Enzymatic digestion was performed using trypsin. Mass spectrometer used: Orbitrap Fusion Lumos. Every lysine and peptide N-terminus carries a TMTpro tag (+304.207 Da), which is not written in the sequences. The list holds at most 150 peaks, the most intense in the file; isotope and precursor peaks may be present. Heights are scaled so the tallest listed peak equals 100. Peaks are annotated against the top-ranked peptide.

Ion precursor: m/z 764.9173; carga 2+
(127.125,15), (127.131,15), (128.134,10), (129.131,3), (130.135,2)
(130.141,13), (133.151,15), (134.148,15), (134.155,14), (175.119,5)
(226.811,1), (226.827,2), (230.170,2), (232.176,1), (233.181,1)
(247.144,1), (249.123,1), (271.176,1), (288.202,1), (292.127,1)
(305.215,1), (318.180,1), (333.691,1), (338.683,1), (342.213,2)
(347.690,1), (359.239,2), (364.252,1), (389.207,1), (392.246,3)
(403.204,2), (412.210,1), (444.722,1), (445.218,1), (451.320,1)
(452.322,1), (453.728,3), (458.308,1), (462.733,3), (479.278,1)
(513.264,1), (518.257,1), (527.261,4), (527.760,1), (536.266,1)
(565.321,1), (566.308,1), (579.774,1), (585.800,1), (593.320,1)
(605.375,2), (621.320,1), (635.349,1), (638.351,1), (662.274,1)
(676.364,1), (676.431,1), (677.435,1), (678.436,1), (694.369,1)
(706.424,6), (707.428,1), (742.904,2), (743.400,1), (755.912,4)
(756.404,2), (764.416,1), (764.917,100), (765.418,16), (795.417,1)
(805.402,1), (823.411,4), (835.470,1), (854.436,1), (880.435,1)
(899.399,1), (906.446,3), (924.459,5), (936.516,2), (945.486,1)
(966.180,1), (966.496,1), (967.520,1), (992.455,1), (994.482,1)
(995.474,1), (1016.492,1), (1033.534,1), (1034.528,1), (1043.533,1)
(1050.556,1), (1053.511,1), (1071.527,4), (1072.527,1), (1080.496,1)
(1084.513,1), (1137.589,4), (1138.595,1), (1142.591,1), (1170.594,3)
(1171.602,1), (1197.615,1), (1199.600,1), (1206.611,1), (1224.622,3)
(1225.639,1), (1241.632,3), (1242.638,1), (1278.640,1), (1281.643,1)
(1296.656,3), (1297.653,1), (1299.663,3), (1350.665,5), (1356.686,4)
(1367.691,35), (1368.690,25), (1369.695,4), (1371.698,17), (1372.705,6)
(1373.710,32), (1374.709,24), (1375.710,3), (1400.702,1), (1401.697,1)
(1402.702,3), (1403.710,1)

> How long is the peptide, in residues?
Residues: 11.

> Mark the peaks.
175.12  y1 +R
288.20  y2 +I
359.24  y3 +A
458.31  y4 +V
605.38  y5 +F
706.42  y6 +T
835.47  y7 +E
936.52  y8 +T
1050.56  y9 +N
1137.59  y10 +S
392.25  b1 +S
479.28  b2 +S
593.32  b3 +N
694.37  b4 +T
823.41  b5 +E
924.46  b6 +T
1071.53  b7 +F
1170.59  b8 +V
1241.63  b9 +A
271.18  y2-NH3
342.21  y3-NH3
1033.53  y9-NH3
676.36  b4-H2O
805.40  b5-H2O
906.45  b6-H2O
1053.51  b7-H2O
364.25  a1
565.32  a3
795.42  a5
1043.53  a7
755.91  precursor-H2O^2+
756.40  precursor-NH3^2+
764.92  precursor^2+
318.18  FVA internal
305.22  whole tag
127.13  reporter
127.13  reporter
128.13  reporter
129.13  reporter
130.14  reporter
130.14  reporter
133.15  reporter
134.15  reporter
134.16  reporter
707.43  y6 isotope
765.42  precursor^2+ isotope
1034.53  y9-NH3 isotope
1072.53  b7 isotope
1138.60  y10 isotope
1171.60  b8 isotope
1242.64  b9 isotope

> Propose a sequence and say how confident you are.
{"SSNTETFVAIR": 0.99}

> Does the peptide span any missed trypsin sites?
No site was missed.

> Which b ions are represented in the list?
b1, b2, b3, b4, b5, b6, b7, b8 and b9.

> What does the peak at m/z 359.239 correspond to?
At m/z 359.239: y3, corresponding to the last 3 residues (AIR), charge 1+.